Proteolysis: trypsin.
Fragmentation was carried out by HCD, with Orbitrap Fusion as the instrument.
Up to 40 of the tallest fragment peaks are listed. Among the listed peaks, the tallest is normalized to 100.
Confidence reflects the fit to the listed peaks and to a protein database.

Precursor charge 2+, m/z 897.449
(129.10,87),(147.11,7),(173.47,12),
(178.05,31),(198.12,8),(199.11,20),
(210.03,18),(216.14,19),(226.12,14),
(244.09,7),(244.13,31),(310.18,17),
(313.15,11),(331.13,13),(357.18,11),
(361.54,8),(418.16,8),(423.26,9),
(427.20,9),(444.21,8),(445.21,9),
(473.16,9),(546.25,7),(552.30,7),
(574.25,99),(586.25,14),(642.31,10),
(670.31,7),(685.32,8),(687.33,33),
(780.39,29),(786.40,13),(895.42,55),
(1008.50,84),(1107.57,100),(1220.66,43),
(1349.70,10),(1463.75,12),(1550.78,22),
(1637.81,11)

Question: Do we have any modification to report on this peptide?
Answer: Yes. The peptide carries the following: carbamidomethylation on the N-terminus.

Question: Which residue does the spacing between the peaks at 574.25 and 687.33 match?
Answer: The two peaks differ by 113.08; this matches leucine or isoleucine (L/I), residue mass 113.08.

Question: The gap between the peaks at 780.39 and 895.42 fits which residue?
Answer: The separation is 115.03, consistent with aspartate (D) at residue mass 115.03.

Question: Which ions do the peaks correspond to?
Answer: 147.11 y1; 310.18 y2; 423.26 y3; 552.30 y4; 780.39 y6; 895.42 y7; 1008.50 y8; 1107.57 y9; 1220.66 y10; 1349.70 y11; 1463.75 y12; 1550.78 y13; 1637.81 y14; 244.13 b2; 445.21 b4; 574.25 b5; 687.33 b6; 786.40 b7; 226.12 b2-H2O; 313.15 b3-H2O; 427.20 b4-H2O; 670.31 b6-NH3; 129.10 a1; 216.14 a2; 546.25 a5; 244.09 int. NE; 331.13 int. SNE; 357.18 int. NEI; 418.16 int. SSNE; 444.21 int. SNEI; 473.16 int. DNNE

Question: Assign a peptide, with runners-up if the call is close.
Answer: [+57.0215]-VSSNEIVIDNNEIYK, probability 0.85

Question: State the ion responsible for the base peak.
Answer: m/z 1107.57 = y9; the last 9 residues (VIDNNEIYK), charge 1+.